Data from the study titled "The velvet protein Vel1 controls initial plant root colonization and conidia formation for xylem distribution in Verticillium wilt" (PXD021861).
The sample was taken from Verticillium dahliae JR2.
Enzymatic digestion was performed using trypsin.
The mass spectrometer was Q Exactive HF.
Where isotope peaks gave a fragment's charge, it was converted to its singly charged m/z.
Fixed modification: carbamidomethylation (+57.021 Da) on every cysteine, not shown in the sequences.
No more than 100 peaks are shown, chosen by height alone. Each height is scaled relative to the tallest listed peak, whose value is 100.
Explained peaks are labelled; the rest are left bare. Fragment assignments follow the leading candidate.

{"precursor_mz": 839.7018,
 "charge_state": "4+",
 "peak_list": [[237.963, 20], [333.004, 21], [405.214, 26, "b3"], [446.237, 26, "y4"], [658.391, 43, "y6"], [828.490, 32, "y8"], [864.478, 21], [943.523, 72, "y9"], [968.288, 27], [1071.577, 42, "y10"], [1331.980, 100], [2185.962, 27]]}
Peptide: LYQVEYALEAISHAGTAIGILAQDGIVLAAER (confidence 0.60); else other (confidence 0.40)
Neutral mass: 3354.778 Da